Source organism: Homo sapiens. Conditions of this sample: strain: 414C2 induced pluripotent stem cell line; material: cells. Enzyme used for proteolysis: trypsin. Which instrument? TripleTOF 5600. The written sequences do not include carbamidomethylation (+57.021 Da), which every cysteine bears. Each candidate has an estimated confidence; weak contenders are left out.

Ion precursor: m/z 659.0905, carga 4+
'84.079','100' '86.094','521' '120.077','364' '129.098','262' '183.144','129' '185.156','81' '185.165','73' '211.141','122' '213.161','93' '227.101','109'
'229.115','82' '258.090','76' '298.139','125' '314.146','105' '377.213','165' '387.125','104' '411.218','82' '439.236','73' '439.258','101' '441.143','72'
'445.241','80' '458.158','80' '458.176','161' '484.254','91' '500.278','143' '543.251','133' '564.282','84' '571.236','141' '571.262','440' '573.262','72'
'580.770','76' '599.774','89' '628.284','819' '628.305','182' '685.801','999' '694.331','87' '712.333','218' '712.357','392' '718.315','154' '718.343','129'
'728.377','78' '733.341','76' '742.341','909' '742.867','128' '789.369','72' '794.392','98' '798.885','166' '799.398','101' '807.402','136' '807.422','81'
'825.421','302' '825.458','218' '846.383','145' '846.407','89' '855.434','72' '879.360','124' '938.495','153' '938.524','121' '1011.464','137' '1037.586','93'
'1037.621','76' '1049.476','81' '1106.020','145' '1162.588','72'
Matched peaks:
- 377.213: y3 +TTR
- 571.262: y9++
- 599.774: y10++ +G
- 628.284: y11++ +G
- 685.801: y12++ +D
- 742.341: y13++ +I
- 798.885: y14++ +I
- 855.434: y15++ +I
- 1049.476: y19++
- 1106.020: y20++ +L
- 1162.588: y21++ +L
- 213.161: b2 +LV
- 1037.586: b10
- 794.392: y6-NH3
- 733.341: y13-H2O++
- 846.407: y15-H2O++
- 185.165: a2
- 439.258: int PLLD
- 86.094: L/I immonium
ID: LVPLLDTGDIIIDGGNSEYRDTTR
Certainty: 99%
Mods: none
Molecular formula: C113H185N31O41
Calculated mass: 2632.3344 Da
Error: -0.6 ppm
Backbone bonds with an ion: 12 of 23
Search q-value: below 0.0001
From protein: 6-phosphogluconate dehydrogenase, decarboxylating (PGD, P52209)
Organism: Homo sapiens
Precursor neutral mass: 2632.333 Da
Order not shown by the fragments: L1-V2, D6-D9, N16-D21, T22-R24